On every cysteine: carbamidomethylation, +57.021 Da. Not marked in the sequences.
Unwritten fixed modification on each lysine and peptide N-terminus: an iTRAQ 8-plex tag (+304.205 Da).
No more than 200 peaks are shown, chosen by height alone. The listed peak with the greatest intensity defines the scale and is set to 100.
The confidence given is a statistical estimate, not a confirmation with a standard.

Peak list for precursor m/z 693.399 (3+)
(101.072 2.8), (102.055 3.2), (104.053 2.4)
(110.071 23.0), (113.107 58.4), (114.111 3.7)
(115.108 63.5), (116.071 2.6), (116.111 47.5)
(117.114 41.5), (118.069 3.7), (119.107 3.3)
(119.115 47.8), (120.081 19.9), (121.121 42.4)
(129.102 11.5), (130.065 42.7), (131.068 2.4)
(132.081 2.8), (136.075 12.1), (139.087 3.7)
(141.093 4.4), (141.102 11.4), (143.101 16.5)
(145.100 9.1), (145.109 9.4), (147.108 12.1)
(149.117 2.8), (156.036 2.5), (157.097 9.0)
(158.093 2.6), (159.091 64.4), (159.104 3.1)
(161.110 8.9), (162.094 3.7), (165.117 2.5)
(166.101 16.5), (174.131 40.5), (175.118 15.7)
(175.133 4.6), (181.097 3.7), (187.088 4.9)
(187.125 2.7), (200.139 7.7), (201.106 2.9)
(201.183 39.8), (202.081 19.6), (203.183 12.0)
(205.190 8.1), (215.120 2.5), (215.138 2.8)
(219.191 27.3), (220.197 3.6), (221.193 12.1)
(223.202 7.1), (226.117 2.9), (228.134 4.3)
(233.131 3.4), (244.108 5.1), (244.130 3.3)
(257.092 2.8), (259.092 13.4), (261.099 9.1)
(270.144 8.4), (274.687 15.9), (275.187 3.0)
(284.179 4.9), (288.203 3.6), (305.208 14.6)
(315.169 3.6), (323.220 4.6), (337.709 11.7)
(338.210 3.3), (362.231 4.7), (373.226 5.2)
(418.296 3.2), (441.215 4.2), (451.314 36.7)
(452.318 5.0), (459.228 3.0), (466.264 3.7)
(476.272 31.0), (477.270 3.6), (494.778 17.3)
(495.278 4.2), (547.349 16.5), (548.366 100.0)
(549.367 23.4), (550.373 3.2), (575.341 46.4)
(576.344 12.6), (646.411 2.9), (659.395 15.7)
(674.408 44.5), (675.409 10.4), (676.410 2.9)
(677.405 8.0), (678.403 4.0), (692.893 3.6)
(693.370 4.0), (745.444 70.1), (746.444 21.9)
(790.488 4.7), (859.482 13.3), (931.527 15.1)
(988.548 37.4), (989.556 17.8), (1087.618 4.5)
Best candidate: GNVVAWGVSNIEPK 0.99
Modifications: only the fixed ones
Monoisotopic mass: 2077.1781 Da
Taxon: Ctenopharyngodon idella
Precursor neutral mass: 2077.175 Da
Explained peaks: y2 548.366; b5 745.444; imm(W) 159.091; reporter 115.108; reporter 113.107; reporter 119.115; reporter 116.111; b3 575.341; b4 674.408; reporter 121.121; reporter 117.114; b7 988.548; y1 451.314; b2 476.272; y2 13C 549.367; b5 13C 746.444; internal SN 202.081; b7 13C 989.556; a3 547.349; y2^2+ 274.687; y3-18 659.395; b6 931.527; intact tag 305.208; b3 13C 576.344; internal GV-28 129.102; b4 13C 675.409; internal GV 157.097; y3 677.405; internal NI-28 200.139; internal WG 244.108; y1 13C 452.318; b1 362.231; y4 790.488; b8 1087.618; internal NI 228.134; y3 13C 678.403; reporter 114.111; reporter 119.107; y2 13C2 550.373; imm(E) 102.055; y2^2+ 13C 275.187; a4 646.411; b4 13C2 676.410

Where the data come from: Protein digestion was performed with trypsin. Analysis was carried out on Q Exactive.